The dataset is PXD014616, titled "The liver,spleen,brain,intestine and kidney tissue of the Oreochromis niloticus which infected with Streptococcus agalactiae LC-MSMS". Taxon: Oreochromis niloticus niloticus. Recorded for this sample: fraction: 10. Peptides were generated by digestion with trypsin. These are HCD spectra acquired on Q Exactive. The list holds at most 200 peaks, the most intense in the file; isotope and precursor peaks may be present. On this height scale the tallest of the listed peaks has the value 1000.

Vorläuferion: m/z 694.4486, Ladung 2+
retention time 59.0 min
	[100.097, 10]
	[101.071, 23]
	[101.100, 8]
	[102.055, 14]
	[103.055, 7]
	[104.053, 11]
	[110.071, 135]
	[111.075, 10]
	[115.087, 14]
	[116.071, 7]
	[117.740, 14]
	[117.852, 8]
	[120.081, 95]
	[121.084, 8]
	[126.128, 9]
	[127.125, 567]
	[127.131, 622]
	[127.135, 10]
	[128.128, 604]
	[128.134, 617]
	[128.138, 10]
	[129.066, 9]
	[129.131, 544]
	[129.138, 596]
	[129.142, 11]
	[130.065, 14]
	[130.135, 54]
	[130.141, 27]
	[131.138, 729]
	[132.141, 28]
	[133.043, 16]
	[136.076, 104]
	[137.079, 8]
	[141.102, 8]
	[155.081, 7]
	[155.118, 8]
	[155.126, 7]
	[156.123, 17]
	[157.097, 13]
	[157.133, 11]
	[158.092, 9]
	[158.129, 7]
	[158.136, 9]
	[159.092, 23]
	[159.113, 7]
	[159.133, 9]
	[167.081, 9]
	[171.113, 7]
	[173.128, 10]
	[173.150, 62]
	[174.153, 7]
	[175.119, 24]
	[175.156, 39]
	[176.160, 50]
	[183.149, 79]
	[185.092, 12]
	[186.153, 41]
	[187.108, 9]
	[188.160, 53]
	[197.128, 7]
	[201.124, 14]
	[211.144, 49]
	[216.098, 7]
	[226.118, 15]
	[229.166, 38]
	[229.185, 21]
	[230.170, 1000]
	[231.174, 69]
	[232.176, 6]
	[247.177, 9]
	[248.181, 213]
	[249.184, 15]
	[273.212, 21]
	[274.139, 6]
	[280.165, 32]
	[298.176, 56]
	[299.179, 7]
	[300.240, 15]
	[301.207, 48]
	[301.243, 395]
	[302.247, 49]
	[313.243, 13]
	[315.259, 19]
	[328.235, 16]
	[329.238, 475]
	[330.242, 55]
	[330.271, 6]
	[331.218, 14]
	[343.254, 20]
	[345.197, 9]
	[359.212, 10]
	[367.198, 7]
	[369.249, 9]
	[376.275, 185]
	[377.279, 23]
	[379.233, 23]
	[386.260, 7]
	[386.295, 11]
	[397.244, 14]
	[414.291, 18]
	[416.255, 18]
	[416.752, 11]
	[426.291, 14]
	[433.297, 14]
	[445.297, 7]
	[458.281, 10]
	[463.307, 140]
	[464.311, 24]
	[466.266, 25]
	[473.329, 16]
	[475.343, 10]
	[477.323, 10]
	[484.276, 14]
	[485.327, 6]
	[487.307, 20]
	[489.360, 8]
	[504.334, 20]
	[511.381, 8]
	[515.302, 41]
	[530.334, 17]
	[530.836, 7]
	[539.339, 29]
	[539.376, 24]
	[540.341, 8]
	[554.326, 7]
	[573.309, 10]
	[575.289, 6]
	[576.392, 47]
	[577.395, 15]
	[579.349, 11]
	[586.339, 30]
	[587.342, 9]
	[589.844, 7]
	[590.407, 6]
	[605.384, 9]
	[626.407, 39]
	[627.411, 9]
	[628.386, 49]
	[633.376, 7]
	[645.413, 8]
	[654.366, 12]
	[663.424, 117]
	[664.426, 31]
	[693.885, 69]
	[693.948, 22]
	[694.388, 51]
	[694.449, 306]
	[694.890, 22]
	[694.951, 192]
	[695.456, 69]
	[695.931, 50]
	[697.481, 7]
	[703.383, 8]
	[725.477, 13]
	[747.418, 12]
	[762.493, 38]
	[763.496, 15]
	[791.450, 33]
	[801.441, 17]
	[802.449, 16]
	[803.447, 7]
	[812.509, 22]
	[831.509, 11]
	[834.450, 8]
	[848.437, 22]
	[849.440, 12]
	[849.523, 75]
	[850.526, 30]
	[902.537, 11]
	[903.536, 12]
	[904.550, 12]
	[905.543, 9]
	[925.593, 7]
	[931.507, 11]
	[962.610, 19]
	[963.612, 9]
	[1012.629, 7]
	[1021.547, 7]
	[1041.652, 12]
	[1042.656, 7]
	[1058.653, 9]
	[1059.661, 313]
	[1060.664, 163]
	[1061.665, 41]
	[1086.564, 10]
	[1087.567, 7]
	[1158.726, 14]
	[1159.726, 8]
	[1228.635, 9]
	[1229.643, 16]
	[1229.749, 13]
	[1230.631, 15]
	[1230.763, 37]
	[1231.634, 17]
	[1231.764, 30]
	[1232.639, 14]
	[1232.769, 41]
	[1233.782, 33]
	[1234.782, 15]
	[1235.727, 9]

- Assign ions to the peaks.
  376.275 y1 | 463.307 y2 | 576.392 y3 | 663.424 y4 | 762.493 y5 | 849.523 y6 | 962.610 y7 | 1059.661 y8 | 530.334 y8^2+ | 329.238 b1 | 426.291 b2 | 539.376 b3 | 626.407 b4 | 725.477 b5 | 812.509 b6 | 925.593 b7 | 1012.629 b8 | 445.297 y2-18 | 645.413 y4-18 | 831.509 y6-18 | 416.255 y6-18^2+ | 416.752 y6-17^2+ | 1041.652 y8-18 | 301.243 a1 | 511.381 a3 | 697.481 a5 | 694.449 p^2+ | 274.139 SVS internal | 280.165 PLS-18 internal | 298.176 PLS internal | 397.244 PLSV internal | 484.276 PLSVS internal | 230.170 intact tag | 126.128 reporter | 127.125 reporter | 127.131 reporter | 127.135 reporter | 128.128 reporter | 128.134 reporter | 128.138 reporter | 129.131 reporter | 129.138 reporter | 129.142 reporter | 130.135 reporter | 130.141 reporter | 131.138 reporter | 132.141 reporter isotope | 231.174 intact tag isotope | 232.176 intact tag 2nd isotope | 299.179 PLS internal isotope | 302.247 a1 isotope | 330.242 b1 isotope | 377.279 y1 isotope | 464.311 y2 isotope | 530.836 y8^2+ isotope | 577.395 y3 isotope | 627.411 b4 isotope | 664.426 y4 isotope | 694.951 p^2+ isotope | 695.456 p^2+ 2nd isotope | 763.496 y5 isotope | 850.526 y6 isotope | 963.612 y7 isotope | 1042.656 y8-18 isotope | 1060.664 y8 isotope | 1061.665 y8 2nd isotope

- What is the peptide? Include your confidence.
  (tmt)-VPLSVSISK(tmt)
Probability correct: 0.99

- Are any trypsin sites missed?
  No site was missed.